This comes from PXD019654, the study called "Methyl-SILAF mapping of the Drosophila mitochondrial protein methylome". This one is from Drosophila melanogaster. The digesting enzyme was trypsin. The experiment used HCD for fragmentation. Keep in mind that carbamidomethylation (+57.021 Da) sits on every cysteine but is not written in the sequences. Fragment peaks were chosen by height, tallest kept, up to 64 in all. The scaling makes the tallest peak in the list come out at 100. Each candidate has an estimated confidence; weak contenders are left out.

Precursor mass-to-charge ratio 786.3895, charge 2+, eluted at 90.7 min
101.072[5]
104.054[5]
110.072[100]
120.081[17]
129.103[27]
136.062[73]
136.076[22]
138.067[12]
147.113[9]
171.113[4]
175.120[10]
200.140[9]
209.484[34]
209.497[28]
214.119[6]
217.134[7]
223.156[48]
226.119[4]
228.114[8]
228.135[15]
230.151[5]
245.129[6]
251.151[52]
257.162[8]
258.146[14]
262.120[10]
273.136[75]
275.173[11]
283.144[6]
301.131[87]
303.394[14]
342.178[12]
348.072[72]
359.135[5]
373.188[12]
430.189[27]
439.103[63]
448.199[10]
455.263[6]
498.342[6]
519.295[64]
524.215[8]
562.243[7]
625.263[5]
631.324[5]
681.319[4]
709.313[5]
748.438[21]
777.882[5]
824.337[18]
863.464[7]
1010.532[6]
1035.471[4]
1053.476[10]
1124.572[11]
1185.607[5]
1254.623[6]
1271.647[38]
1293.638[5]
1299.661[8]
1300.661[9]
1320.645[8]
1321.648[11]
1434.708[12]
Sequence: HYFNFDTKPFQK
P(correct): 0.99
Mods: none
Precursor error: +4.8 ppm
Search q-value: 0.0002
Measured neutral mass: 1570.764 Da
Order not fixed by the main ion series: T7-K8, P9-F10
Fragment ions:
101.072	immonium Q
110.072	immonium H
120.081	immonium F
129.103	y1-H2O+
136.076	immonium Y
147.113	y1+
217.134	internal PF-CO
230.151	internal TK
245.129	internal PF
257.162	y2-H2O+
258.146	y2-NH3+
262.120	internal FN
273.136	a2+
275.173	y2+
301.131	b2+
373.188	internal PFQ
430.189	b3-H2O+
448.199	b3+
519.295	y4+
524.215	internal FNFD
562.243	b4+
681.319	a5+
709.313	b5+
748.438	y6+
777.882	prec-NH3++
824.337	b6+
863.464	y7+
1010.532	y8+
1035.471	b8-H2O+
1053.476	b8+
1124.572	y9+
1254.623	y10-NH3+
1271.647	y10+
1434.708	y11+